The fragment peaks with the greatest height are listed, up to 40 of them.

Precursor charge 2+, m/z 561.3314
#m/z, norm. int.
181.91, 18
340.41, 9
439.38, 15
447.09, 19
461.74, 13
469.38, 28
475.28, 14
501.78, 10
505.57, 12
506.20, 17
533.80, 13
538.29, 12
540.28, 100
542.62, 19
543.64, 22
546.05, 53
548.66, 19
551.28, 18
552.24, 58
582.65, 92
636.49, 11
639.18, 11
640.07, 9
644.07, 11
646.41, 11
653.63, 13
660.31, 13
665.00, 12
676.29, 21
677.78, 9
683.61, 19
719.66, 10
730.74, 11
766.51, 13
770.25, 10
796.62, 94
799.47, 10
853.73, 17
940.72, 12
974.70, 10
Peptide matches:
1. KNILLTIGSY (confident)
Mods: none; Explained intensity: 52%; Backbone bonds with an ion: 7 of 9; Observed mass: 1120.648 Da; Order taken from the database: K1-I3
Labelled peaks:
y4+	439.38
b4+	469.38
y5+	540.28
p-H2O++	552.24
b5+	582.65
y6+	653.63
b6+	683.61
y7+	766.51
b7+	796.62
b8+	853.73
b9+	940.72

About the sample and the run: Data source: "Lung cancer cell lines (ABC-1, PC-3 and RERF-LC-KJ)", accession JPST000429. The origin of the sample is Homo sapiens. Experimental condition: strain: PC-3; material: cells; health: lung adenocarcinoma. Digestion protease: trypsin. Which instrument and fragmentation? LTQ Orbitrap and CID. Low-resolution MS/MS; allow 0.5 m/z on fragment masses.